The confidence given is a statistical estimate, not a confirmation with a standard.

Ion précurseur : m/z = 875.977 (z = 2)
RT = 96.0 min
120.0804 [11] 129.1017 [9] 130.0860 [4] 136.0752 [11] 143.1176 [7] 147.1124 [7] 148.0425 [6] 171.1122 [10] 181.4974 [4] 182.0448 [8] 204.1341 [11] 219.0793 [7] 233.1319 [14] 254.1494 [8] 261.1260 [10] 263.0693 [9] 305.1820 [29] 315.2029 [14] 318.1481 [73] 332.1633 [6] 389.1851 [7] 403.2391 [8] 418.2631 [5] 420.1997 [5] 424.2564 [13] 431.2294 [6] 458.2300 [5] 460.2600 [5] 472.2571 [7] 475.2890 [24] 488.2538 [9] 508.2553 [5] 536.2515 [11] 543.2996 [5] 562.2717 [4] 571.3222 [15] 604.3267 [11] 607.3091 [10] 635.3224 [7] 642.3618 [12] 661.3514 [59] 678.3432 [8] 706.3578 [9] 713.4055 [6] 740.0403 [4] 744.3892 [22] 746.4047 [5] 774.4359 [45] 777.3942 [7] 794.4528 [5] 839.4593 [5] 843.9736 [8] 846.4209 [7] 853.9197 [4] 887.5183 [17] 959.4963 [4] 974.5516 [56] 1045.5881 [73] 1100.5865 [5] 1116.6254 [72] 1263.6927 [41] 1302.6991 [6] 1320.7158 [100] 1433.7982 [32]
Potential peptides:
  VAM(ox)IGFAASILGEGITGK (near certain, 99%)
Calculated mass: 1749.9335 Da
Cleavages seen: 16 of 17
Protein match: Photosystem II 22 kDa protein, chloroplastic (KIW84_052636, A0A0N7BU01)
Residues: 104-121
Neutral mass: 1749.939 Da
Residues the ladder does not order: V1-A2
Assigned peaks: 147.1124 = y1, 204.1341 = y2, 305.1820 = y3, 418.2631 = y4, 475.2890 = y5, 604.3267 = y6, 661.3514 = y7, 774.4359 = y8, 887.5183 = y9, 974.5516 = y10, 1045.5881 = y11, 1116.6254 = y12, 1263.6927 = y13, 1320.7158 = y14, 1433.7982 = y15, 171.1122 = b2, 318.1481 = b3, 431.2294 = b4, 488.2538 = b5, 635.3224 = b6, 706.3578 = b7, 777.3942 = b8, 129.1017 = y1-H2O, 130.0860 = y1-NH3, 1302.6991 = y14-H2O, 254.1494 = b3-CH4SO, 424.2564 = b5-CH4SO, 571.3222 = b6-CH4SO, 642.3618 = b7-CH4SO, 846.4209 = b9-H2O, 959.4963 = b10-H2O, 143.1176 = a2, 403.2391 = a4, 460.2600 = a5, 843.9736 = precursor-CH4SO++, 219.0793 = int. AM(ox), 233.1319 = int. M(ox)I-CO, 261.1260 = int. M(ox)I, 332.1633 = int. AM(ox)I, 389.1851 = int. AM(ox)IG, 120.0804 = imm F

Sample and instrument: Sample source (organism): Lathyrus oleraceus. For digestion, trypsin was used. Acquisition was done on Orbitrap Eclipse.